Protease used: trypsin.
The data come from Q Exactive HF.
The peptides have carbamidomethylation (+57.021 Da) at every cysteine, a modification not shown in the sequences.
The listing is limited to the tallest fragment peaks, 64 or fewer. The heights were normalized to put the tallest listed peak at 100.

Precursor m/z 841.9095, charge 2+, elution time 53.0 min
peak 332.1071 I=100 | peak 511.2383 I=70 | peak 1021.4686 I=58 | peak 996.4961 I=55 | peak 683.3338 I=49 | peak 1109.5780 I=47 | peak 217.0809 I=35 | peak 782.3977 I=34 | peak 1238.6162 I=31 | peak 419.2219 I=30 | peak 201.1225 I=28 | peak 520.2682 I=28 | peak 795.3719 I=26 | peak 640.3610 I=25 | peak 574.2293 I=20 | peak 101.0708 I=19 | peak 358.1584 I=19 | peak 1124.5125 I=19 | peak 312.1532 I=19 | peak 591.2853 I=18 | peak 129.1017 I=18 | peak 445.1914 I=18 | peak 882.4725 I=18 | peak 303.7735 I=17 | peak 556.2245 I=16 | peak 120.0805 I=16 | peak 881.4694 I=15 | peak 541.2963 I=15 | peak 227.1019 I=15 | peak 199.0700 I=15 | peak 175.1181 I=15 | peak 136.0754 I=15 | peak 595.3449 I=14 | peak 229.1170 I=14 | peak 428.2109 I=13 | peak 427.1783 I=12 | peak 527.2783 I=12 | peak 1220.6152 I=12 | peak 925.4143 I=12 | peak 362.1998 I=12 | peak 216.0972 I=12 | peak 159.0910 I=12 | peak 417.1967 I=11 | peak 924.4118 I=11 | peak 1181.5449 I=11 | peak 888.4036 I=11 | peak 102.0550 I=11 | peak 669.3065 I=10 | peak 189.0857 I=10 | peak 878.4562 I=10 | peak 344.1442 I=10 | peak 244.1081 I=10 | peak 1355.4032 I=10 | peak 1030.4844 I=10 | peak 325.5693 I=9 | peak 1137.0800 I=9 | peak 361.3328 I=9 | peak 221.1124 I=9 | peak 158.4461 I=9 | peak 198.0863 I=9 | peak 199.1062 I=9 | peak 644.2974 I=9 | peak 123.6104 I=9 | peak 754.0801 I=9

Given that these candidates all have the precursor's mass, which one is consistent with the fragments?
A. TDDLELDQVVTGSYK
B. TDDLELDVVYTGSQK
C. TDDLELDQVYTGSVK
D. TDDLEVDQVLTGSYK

B fits best. b and y ions with a match: 8 for A, 13 for B, 8 for C and 6 for D.

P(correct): 99%
Labelled peaks:
* 362.1998 = y3
* 419.2219 = y4
* 520.2682 = y5
* 683.3338 = y6
* 782.3977 = y7
* 881.4694 = y8
* 996.4961 = y9
* 1109.5780 = y10
* 1238.6162 = y11
* 217.0809 = b2
* 332.1071 = b3
* 445.1914 = b4
* 574.2293 = b5
* 129.1017 = y1-H2O
* 1220.6152 = y11-H2O
* 199.0700 = b2-H2O
* 427.1783 = b4-H2O
* 556.2245 = b5-H2O
* 669.3065 = b6-H2O
* 189.0857 = a2
* 417.1967 = a4
* 198.0863 = int SQ-H2O
* 201.1225 = int DL-CO
* 216.0972 = int SQ
* 229.1170 = int DL
* 344.1442 = int DDL
* 358.1584 = int DLE
* 101.0708 = Q immonium
* 102.0550 = E immonium
* 136.0754 = Y immonium